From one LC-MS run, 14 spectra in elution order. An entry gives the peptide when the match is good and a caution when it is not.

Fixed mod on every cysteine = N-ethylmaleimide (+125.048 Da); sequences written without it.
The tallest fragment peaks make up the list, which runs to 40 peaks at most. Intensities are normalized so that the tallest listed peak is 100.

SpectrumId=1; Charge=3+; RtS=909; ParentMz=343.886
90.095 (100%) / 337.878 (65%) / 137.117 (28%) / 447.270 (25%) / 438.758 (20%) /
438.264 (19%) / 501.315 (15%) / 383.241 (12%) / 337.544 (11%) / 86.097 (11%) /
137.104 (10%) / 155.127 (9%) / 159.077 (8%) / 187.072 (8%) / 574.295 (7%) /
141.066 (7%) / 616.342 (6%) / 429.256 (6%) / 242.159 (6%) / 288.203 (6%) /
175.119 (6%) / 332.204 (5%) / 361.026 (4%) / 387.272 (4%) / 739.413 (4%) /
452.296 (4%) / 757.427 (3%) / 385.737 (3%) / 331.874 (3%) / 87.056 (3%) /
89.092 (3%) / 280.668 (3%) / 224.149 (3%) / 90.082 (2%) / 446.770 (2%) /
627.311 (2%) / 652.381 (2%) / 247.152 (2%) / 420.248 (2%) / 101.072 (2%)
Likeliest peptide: K[Label:13C(6)15N(2)]QFR[Label:13C(6)15N(4)]PLSK[Label:13C(6)15N(2)] [99%]
Labelled peaks:
86.097  L/I immonium
101.072  Q immonium
137.117  y1-H2O
155.127  y1
224.149  y2-H2O
242.159  y2
383.241  y6^2
429.256  b7-H2O^2
438.264  b7^2
438.758  y7-NH3^2
447.270  y7^2
452.296  y4

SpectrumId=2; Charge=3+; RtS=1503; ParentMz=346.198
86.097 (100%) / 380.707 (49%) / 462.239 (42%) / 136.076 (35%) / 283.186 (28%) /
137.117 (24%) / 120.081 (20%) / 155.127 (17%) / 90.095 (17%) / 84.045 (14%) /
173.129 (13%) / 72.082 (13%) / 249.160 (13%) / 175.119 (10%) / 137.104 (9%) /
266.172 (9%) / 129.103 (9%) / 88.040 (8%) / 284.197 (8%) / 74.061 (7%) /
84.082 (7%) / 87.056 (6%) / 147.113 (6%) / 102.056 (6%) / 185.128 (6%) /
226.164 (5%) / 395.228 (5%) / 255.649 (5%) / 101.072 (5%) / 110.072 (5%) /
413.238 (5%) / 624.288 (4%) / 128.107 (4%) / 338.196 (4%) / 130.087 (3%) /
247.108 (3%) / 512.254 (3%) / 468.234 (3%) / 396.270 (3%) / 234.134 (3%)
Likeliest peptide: DK[Label:13C(6)15N(2)]FQNIGAK[Label:13C(6)15N(2)] [55%]
Labelled peaks:
84.045  Q-NH3 immonium
86.097  L/I immonium
87.056  N immonium
88.040  a1
101.072  Q immonium
120.081  F immonium
137.117  y1-H2O
155.127  y1
226.164  y2
234.134  b2-H2O
283.186  y3
396.270  y4
624.288  b5-NH3

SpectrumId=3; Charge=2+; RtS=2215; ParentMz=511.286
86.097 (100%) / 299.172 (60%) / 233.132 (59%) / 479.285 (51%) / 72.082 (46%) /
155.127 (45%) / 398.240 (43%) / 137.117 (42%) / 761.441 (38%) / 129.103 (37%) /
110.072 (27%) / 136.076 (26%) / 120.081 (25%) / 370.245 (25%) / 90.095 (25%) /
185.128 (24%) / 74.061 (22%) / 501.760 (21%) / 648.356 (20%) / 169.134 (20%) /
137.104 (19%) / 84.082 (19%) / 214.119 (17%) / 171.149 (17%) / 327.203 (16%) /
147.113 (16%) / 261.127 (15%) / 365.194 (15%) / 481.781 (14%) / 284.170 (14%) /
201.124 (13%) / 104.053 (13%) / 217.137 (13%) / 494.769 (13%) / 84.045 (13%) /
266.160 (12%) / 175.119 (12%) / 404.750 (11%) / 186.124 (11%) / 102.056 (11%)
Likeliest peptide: M[Oxidation]IINHIEK[Label:13C(6)15N(2)] [99%]
Labelled peaks:
84.045  E-H2O immonium
86.097  L/I immonium
102.056  E immonium
104.053  M immonium
110.072  H immonium
137.117  y1-H2O
155.127  y1
233.132  a2
261.127  b2
266.160  y2-H2O
284.170  y2
365.194  internal-INH
479.285  precursor-CH4SO^2
648.356  y5
761.441  y6

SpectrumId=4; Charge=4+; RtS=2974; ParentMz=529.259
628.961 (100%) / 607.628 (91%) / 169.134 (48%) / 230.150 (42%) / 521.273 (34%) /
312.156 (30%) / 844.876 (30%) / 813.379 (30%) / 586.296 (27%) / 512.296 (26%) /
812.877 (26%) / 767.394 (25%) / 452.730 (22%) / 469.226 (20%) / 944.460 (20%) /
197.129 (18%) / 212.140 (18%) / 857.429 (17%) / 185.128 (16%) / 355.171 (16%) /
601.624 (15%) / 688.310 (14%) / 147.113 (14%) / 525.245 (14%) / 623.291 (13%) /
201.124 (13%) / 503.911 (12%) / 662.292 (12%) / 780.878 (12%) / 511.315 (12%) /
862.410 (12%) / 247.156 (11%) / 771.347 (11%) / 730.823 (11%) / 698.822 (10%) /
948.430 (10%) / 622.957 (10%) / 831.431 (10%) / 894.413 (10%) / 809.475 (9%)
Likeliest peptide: TKPVDLHMVELM[Dioxidation]EM[Oxidation]QHK [35%]; or TKPVDLHM[Oxidation]VELMEM[Dioxidation]QHK [35%]; or TKPVDLHM[Oxidation]VELM[Dioxidation]EMQHK [20%]
Same sequence; the site is what is uncertain.
Labelled peaks for the leading candidate:
147.113  y1
212.140  b2-H2O
230.150  b2
312.156  internal-PVD
525.245  y12^3
628.961  y15^3
662.292  y10^2
688.310  y5
698.822  y11-CH4SO^2
730.823  y11^2
812.877  y13-CH4SO^2
813.379  y13-CH4SO^2 iso1
844.876  y13^2
862.410  y14-CH4SO^2
894.413  y14^2

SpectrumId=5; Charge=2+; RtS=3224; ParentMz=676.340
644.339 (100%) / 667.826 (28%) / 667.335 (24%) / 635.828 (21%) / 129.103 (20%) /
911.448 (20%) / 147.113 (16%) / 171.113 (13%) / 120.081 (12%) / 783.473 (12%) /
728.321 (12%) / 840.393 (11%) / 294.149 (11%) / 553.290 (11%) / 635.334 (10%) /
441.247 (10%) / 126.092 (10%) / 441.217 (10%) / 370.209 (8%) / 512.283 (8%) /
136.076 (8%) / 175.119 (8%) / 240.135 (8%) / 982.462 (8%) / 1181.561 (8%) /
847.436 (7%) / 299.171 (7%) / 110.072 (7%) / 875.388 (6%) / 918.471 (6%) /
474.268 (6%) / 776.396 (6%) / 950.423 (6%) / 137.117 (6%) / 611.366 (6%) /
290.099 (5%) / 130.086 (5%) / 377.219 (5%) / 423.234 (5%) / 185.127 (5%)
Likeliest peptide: [Acetyl]-KGAAAAGLNDFM[Oxidation]K [90%]
Labelled peaks:
120.081  F immonium
129.103  y1-H2O
130.086  y1-NH3
147.113  y1
171.113  b1
294.149  y2
299.171  b3
370.209  b4
377.219  y3-CH4SO
423.234  b5-H2O
441.217  y3
441.247  b5
512.283  b6
644.339  precursor-CH4SO^2
667.335  precursor-H2O^2
667.826  precursor-NH3^2
776.396  y7-CH4SO
840.393  y7
847.436  y8-CH4SO
918.471  y9-CH4SO
982.462  y9
1181.561  y12

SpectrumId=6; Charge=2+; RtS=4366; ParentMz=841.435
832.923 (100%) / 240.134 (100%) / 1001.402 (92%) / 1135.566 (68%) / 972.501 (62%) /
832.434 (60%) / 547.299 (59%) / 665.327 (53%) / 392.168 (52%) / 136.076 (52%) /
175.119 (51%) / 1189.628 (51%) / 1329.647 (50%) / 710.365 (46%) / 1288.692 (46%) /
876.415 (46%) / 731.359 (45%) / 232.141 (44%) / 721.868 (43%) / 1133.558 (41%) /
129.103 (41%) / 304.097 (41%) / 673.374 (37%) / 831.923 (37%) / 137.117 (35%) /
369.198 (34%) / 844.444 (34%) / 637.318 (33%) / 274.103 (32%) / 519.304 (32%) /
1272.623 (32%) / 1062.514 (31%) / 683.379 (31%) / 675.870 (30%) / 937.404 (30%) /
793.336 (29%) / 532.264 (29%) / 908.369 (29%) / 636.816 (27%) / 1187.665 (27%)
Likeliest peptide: [Delta:H(2)C(2)]-VNIGHYQLAQYHGR [85%]
Labelled peaks:
136.076  Y immonium
175.119  y1
232.141  y2
240.134  b2
369.198  y3
519.304  a5
532.264  y4
547.299  b5
636.816  y10^2
637.318  y10^2 iso1
665.327  y11^2
710.365  b6
721.868  y12^2
731.359  y6
832.434  precursor-H2O^2
832.923  precursor-NH3^2
844.444  y7
972.501  y8
1135.566  y9
1272.623  y10
1329.647  y11

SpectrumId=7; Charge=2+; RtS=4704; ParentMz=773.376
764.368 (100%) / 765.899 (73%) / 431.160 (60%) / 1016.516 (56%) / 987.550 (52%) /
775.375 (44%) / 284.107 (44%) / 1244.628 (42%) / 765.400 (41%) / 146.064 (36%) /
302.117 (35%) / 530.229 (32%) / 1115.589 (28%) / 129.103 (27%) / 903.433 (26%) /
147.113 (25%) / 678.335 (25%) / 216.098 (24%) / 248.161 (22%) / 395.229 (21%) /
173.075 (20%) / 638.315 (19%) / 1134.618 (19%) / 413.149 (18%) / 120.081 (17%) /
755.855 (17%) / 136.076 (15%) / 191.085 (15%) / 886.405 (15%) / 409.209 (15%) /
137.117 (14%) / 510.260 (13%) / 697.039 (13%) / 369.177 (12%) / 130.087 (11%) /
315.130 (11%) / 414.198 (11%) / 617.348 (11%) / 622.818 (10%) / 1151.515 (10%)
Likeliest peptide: [Acetyl]-MQEVLQHQDFTK [65%]
Labelled peaks:
120.081  F immonium
129.103  y1-H2O
130.087  y1-NH3
146.064  a1
147.113  y1
248.161  y2
284.107  b2-H2O
302.117  b2
395.229  y3
413.149  b3-H2O
431.160  b3
510.260  y4
530.229  b4
622.818  y10^2
638.315  y5
678.335  y11-NH3^2
764.368  precursor-H2O^2
775.375  y6
886.405  y7-NH3
903.433  y7
1016.516  y8
1115.589  y9
1151.515  b9
1244.628  y10

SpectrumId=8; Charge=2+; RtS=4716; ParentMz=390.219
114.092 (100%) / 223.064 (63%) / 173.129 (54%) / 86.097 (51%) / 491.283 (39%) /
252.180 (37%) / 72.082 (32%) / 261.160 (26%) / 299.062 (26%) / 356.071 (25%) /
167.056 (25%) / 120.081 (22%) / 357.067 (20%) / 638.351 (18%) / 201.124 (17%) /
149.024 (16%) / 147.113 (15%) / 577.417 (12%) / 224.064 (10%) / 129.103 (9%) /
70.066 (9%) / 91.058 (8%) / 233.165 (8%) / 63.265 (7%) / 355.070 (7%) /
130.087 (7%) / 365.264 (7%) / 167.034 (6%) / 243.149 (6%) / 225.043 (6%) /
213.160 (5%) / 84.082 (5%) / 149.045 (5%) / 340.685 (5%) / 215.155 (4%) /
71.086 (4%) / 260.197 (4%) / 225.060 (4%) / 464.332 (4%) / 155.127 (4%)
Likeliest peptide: [Acetyl]-VFGSSIK [75%]
Labelled peaks:
72.082  V immonium
84.082  K-NH3 immonium
86.097  L/I immonium
114.092  a1
120.081  F immonium
129.103  y1-H2O
130.087  y1-NH3
147.113  y1
173.129  internal-SI-CO
201.124  internal-SI
260.197  y2
261.160  a2
491.283  y5
638.351  y6

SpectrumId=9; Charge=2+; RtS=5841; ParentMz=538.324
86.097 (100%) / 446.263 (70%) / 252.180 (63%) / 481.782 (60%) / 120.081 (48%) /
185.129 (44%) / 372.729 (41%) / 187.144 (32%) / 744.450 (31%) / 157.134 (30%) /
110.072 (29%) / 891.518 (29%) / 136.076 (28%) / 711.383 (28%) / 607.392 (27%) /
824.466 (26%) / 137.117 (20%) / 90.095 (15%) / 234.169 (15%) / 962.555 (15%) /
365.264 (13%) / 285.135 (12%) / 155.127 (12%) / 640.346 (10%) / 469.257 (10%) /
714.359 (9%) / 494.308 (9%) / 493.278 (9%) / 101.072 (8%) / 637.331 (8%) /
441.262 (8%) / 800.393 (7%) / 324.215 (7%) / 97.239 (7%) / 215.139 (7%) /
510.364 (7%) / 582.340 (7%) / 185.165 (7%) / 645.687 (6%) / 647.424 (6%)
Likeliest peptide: IAFHLELPK[Label:13C(6)15N(2)] [99%]
Labelled peaks:
86.097  L/I immonium
110.072  H immonium
120.081  F immonium
137.117  y1-H2O
155.127  y1
157.134  a2
185.129  b2
234.169  y2-H2O
252.180  y2
285.135  internal-FH
365.264  y3
372.729  y6^2
441.262  a4
446.263  y7^2
469.257  b4
481.782  y8^2
493.278  internal-HLEL
494.308  y4
582.340  b5
607.392  y5
711.383  b6
744.450  y6
824.466  b7
891.518  y7
962.555  y8

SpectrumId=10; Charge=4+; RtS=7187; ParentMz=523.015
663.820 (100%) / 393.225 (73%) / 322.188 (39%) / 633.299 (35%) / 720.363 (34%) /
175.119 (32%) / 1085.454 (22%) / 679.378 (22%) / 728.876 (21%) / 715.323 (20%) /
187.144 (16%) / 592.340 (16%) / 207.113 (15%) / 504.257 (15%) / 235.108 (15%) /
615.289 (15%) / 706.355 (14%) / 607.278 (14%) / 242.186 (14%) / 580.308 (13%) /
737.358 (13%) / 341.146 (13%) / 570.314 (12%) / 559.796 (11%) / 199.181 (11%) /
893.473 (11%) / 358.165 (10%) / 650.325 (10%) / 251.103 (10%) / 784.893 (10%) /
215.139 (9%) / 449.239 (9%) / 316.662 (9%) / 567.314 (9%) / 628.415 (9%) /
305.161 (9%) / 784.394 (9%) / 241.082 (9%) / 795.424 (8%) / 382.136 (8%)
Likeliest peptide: IKADFEQLHEDLQQ[Deamidated]AFR [80%]; or IKADFEQLHEDLQ[Deamidated]QAFR [10%]
Same sequence; the site is what is uncertain.
Labelled peaks for the leading candidate:
175.119  y1
242.186  b2
305.161  y2-NH3
322.188  y2
382.136  internal-HED
393.225  y3
504.257  y4-H2O
633.299  y5-NH3
650.325  y5
663.820  b11^2
720.363  b12^2
784.394  b13^2
784.893  b13^2 iso1

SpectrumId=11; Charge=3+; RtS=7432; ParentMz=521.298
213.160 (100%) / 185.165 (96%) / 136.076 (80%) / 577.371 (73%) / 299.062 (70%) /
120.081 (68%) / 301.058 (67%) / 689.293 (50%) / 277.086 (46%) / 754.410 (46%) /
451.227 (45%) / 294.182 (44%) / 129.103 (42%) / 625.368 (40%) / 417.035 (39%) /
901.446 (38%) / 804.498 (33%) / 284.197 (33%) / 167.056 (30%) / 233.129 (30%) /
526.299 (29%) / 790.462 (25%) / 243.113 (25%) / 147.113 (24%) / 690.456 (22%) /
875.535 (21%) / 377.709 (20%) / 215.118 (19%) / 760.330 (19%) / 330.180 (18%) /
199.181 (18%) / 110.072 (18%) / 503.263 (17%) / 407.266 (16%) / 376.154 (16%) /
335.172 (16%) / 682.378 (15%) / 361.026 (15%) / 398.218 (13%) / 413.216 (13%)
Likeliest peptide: [Acetyl]-AFKNPSANLGLIFK [85%]
Labelled peaks:
120.081  F immonium
129.103  y1-H2O
147.113  y1
233.129  a2
243.113  b2-H2O
284.197  internal-LGL
294.182  y2
335.172  b6-H2O^2
407.266  y3
503.263  b4
577.371  y5
690.456  y6
804.498  y7
875.535  y8

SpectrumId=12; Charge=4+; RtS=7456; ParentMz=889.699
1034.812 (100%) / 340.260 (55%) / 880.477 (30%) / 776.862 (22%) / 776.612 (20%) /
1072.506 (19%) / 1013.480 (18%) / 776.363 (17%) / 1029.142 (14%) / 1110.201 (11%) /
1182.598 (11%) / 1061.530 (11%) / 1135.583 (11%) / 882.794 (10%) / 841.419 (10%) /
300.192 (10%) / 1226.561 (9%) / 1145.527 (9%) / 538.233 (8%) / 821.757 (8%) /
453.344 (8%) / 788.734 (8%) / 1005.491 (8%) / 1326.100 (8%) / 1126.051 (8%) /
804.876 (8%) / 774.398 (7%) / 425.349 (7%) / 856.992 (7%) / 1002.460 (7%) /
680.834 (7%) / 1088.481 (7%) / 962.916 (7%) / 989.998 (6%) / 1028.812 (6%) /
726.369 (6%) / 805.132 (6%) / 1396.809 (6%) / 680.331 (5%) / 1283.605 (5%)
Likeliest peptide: LILLPNQINVHFIDKDGKETYM[Oxidation]TTTDYCK isolated at M+1 [55%]
Labelled peaks:
340.260  b3
425.349  a4
453.344  b4
538.233  y3
962.916  y15^2
1002.460  y24^3
1034.812  y25^3
1072.506  y26^3
1110.201  y27^3

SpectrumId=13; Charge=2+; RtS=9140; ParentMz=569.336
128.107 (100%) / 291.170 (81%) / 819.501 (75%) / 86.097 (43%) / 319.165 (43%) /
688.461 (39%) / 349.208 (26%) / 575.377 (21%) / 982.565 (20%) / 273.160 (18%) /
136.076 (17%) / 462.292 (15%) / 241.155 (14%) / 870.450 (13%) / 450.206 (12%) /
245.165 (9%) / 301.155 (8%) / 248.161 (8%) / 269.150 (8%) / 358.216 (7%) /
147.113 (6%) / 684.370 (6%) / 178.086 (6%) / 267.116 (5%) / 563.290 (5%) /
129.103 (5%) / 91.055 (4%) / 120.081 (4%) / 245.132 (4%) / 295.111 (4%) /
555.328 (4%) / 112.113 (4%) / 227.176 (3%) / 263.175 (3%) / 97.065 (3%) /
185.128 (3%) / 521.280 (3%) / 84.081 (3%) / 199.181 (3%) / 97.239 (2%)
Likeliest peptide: [Acetyl]-LYMLLITTK [85%]
Labelled peaks:
84.081  K-NH3 immonium
86.097  L/I immonium
128.107  a1
129.103  y1-H2O
136.076  Y immonium
147.113  y1
199.181  internal-LL-CO
227.176  internal-LL
245.132  internal-ML
248.161  y2
267.116  internal-YM-CO
291.170  a2
295.111  internal-YM
301.155  b2-H2O
319.165  b2
349.208  y3
358.216  internal-MLL
450.206  b3
462.292  y4
521.280  internal-YMLL
563.290  b4
575.377  y5
688.461  y6
819.501  y7
982.565  y8

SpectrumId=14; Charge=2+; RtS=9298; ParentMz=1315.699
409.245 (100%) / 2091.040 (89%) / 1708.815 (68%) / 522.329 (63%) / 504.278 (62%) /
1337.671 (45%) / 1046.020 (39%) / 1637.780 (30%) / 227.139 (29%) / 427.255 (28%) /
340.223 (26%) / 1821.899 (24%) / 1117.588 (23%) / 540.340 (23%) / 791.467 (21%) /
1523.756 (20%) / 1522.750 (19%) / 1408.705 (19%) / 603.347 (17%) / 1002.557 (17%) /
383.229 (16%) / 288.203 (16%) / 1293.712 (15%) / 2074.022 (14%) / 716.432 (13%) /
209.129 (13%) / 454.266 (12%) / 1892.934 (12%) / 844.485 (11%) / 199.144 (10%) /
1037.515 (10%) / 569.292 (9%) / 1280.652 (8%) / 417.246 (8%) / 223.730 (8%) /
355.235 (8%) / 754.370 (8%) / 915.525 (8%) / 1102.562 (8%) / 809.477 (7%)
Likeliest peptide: [Acetyl]-ALLSLPTAIADNAGYDSAQLVSELR [85%]
Labelled peaks:
199.144  a2
209.129  b2-H2O
227.139  b2
288.203  y2
340.223  b3
383.229  internal-LPTA
409.245  b4-H2O
417.246  y3
427.255  b4
454.266  internal-PTAIA
504.278  y4
522.329  b5-H2O
540.340  b5
569.292  internal-PTAIAD
603.347  y5
716.432  y6
791.467  b8-H2O
809.477  b8
844.485  y7
915.525  y8
1002.557  y9
1037.515  y20-NH3^2
1046.020  y20^2
1102.562  y21^2
1117.588  y10
1280.652  y11
1293.712  b13
1337.671  y12
1408.705  y13
1522.750  y14
1523.756  y14 iso1
1637.780  y15
1708.815  y16
1821.899  y17
1892.934  y18
2074.022  y20-NH3
2091.040  y20

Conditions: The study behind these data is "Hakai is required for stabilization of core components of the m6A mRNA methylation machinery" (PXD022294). The biological source of the sample is Drosophila melanogaster. Conditions of this sample: strain: S2R+; material: cells; silac mix: Hakai knockdown (heavy) vs lacZ control knockdown (light), forward. Digest: trypsin. Setup: Q Exactive Plus, HCD.